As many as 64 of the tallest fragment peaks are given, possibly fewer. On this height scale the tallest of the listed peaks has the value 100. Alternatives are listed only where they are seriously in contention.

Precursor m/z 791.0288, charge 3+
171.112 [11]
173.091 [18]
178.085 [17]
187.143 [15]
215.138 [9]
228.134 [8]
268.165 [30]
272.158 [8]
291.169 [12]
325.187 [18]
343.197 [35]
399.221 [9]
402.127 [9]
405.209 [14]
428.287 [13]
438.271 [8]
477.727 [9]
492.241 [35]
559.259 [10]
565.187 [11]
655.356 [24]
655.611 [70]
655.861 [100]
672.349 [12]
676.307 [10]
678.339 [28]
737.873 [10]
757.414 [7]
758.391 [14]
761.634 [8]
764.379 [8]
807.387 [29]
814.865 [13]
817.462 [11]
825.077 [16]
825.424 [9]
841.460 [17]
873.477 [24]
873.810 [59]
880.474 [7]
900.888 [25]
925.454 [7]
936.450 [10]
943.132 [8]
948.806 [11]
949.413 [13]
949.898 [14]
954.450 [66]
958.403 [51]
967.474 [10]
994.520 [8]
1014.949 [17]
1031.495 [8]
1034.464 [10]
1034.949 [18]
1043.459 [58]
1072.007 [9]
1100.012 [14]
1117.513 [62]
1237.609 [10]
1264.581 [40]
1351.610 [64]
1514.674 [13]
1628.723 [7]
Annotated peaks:
405.209 → y4
492.241 → y5 +S
678.339 → y6 +K(cm)
807.387 → y7 +E
954.450 → y8 +F
477.727 → y8++
1117.513 → y9 +Y
559.259 → y9++
1264.581 → y10 +F
1351.610 → y11 +S
676.307 → y11++
1514.674 → y12 +Y
1628.723 → y13 +N
814.865 → y13++
900.888 → y15++ +GD
958.403 → y16++ +D
1014.949 → y17++ +I
1043.459 → y18++ +G
173.091 → b2 +AT
343.197 → b4 +IG
936.450 → y8-H2O
949.898 → y16-NH3++
1034.949 → y18-NH3++
268.165 → b3-H2O
325.187 → b4-H2O
438.271 → b5-H2O
171.112 → int IG
187.143 → int TI-CO
215.138 → int TI
272.158 → int TIG
399.221 → int IGID
402.127 → int DGDN
Match: ATIGIDGDNYSFYFEK(cm)SGSNK
Confidence: moderate
Next best: nothing close
Precursor neutral mass: 2370.065 Da

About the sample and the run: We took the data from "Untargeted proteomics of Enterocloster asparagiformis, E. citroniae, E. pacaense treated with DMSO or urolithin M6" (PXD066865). Protease for the digest: trypsin. The experiment used Orbitrap Fusion as its mass spectrometer.